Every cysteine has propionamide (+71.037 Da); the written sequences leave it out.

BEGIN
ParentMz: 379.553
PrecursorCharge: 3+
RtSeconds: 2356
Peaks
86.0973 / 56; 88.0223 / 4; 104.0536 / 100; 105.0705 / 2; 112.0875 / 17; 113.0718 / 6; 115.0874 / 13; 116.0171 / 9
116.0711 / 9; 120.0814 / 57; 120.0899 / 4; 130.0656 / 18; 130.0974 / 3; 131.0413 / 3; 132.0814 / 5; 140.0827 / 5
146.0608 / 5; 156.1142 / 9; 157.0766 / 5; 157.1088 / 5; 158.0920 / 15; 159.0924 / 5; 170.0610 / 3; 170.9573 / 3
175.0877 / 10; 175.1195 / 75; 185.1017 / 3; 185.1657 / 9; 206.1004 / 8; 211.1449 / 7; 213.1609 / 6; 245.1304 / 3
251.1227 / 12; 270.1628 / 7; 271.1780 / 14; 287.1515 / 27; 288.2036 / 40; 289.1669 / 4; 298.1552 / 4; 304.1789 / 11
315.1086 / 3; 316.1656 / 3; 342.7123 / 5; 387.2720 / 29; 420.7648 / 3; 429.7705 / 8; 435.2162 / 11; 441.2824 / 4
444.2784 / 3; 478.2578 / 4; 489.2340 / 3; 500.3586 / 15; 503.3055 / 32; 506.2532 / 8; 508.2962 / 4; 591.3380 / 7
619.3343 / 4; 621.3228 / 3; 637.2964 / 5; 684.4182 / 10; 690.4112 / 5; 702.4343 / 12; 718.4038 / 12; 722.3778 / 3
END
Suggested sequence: MFRW[Oxidation]LVLR (0.95)
Mods: oxidation on W4
Molecular formula: C54H85N15O10S
Calculated mass: 1135.6325 Da
Matched intensity: 69%
Source protein: Myosin-9 (MYH9, P35579)
Neutral mass: 1135.637 Da
Residues the ladder does not order: none
Annotated peaks: 86.0973 = imm L/I, 104.0536 = imm M, 112.0875 = imm R-NH3, 120.0814 = imm F, 157.1088 = y1-H2O, 158.0920 = y1-NH3, 159.0924 = imm W, 175.1195 = y1, 185.1657 = int(LV-CO), 213.1609 = int(LV), 251.1227 = a2, 271.1780 = y2-NH3, 288.2036 = y2, 304.1789 = int(FR), 316.1656 = int(W[Oxidation]L), 387.2720 = y3, 429.7705 = y6++, 435.2162 = b3, 500.3586 = y4, 503.3055 = y7++, 506.2532 = int(FRW[Oxidation]), 619.3343 = int(FRW[Oxidation]L), 637.2964 = b4, 702.4343 = y5

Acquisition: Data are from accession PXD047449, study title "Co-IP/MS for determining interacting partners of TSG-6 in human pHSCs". Species: Homo sapiens. Sample conditions: material: primary hepatic stellate cells; treatment: vehicle (PBS); time: 2 h; extract: anti-His tag co-immunoprecipitation. The digest was prepared with trypsin. Instrument: Orbitrap Fusion, HCD.